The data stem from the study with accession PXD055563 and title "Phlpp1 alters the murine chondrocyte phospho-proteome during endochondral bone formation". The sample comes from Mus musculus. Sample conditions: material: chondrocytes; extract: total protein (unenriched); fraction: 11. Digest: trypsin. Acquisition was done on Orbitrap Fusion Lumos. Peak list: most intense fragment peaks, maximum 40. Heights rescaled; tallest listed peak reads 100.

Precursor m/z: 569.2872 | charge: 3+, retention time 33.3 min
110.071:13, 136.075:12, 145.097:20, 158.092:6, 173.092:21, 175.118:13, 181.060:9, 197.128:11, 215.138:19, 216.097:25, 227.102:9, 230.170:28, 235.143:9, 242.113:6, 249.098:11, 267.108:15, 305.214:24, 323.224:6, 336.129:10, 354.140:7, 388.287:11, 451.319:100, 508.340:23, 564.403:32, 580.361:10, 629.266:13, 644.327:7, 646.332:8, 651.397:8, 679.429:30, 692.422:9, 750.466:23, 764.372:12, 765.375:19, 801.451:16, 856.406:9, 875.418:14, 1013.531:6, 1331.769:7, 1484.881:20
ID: EHSFQPEQNTGK[+304.2071], probability 90%
Modified residues: a TMTpro tag on K12
Molecular formula: C67[13C]7H113N19[15N]2O25
Monoisotopic mass: 1704.8392 Da
Precursor error: +0.3 ppm
Intensity explained: 33%
Backbone bonds with an ion: 5 of 11
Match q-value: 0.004
From protein: WD repeat-containing protein 18 (Wdr18, Q4VBE8)
Residues: 252-263
Organism: Mus musculus
Stretches of unproven order: E1-H2, F4-Q5, P6-T10
Assigned peaks:
* 110.071 = immonium H
* 249.098 = b2-H2O
* 267.108 = b2
* 305.214 = cleaved tag
* 336.129 = b3-H2O
* 354.140 = b3
* 451.319 = y1
* 508.340 = y2
* 629.266 = b5